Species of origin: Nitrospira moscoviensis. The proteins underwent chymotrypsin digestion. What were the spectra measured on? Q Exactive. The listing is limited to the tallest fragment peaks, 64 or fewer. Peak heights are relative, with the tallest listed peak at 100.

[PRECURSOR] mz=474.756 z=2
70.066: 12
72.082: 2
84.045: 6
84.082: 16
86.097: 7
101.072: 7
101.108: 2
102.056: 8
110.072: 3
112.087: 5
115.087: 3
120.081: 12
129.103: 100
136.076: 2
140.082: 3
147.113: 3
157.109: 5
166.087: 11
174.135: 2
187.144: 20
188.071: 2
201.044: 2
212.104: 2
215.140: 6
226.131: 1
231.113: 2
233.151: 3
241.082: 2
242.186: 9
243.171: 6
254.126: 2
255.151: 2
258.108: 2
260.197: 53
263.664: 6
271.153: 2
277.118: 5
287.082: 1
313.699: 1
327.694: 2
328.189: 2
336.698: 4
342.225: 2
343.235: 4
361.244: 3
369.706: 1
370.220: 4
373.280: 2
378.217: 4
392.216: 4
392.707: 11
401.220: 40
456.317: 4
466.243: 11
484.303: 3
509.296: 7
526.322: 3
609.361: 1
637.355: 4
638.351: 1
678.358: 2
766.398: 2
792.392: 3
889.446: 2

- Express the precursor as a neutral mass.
  (m/z − 1.00728) × 2 = 947.497 Da.

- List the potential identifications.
  RNVRQEF
Confidence in the match: almost certain

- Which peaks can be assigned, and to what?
  120.081 (imm(F)) | 166.087 (y(1)) | 466.243 (prec-NH3²⁺) | 102.056 (imm(E)) | 509.296 (b(4)-NH3) | 101.072 (imm(Q)) | 84.045 (imm(E-H2O)) | 263.664 (b(4)²⁺) | 277.118 (y(2)-H2O) | 112.087 (imm(R-NH3)) | 637.355 (b(5)-NH3) | 392.216 (b(6)²⁺) | 370.220 (b(3)) | 526.322 (b(4)) | 678.358 (y(5)) | 72.082 (imm(V)) | 327.694 (b(5)²⁺) | 766.398 (b(6)-NH3) | 271.153 (b(2)) | 342.225 (a(3)) | 255.151 (b(4)-NH3²⁺) | 254.126 (b(2)-NH3)

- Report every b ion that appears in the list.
  b2, b3, b4, b5 and b6.